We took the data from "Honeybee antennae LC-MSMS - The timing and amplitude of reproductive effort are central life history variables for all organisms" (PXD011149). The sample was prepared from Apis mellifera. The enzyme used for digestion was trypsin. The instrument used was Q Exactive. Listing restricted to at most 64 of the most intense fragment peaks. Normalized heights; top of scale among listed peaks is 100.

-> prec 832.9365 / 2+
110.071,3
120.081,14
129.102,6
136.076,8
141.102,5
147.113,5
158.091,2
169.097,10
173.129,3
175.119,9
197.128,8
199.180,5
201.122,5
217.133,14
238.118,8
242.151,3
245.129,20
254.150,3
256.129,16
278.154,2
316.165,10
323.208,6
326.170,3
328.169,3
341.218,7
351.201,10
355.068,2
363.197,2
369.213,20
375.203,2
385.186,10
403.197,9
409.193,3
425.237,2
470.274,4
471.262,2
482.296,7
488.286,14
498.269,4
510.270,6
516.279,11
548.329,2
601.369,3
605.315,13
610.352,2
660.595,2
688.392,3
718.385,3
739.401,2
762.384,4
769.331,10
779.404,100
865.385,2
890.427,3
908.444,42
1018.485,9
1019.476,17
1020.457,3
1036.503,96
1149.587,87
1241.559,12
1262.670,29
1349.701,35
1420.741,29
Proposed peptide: FPASLIQEPTAFTSR
Assignment confidence: very strong
Mods: none | Calculated monoisotopic mass: 1663.8570 Da | Error: +0.9 ppm | Organism: Apis mellifera | Observed mass: 1663.858 Da
Interpreted peaks: {"120.081": "F immonium", "141.102": "internal-PA-CO", "158.091": "y(1)-NH3", "169.097": "internal-PA", "173.129": "internal-SL-CO", "175.119": "y(1)", "201.122": "internal-SL", "217.133": "a(2)", "238.118": "internal-PAS-H2O", "242.151": "internal-IQ", "245.129": "b(2)", "256.129": "internal-PAS", "316.165": "b(3)", "363.197": "y(3)", "369.213": "internal-PASL", "375.203": "a(4)", "385.186": "b(4)-H2O", "403.197": "b(4)", "482.296": "internal-PASLI", "488.286": "a(5)", "498.269": "b(5)-H2O", "510.270": "y(4)", "516.279": "b(5)", "610.352": "internal-PASLIQ", "762.384": "y(7)-NH3", "779.404": "y(7)", "890.427": "y(8)-H2O", "908.444": "y(8)", "1018.485": "y(9)-H2O", "1019.476": "y(9)-NH3", "1036.503": "y(9)", "1149.587": "y(10)", "1262.670": "y(11)", "1349.701": "y(12)", "1420.741": "y(13)"}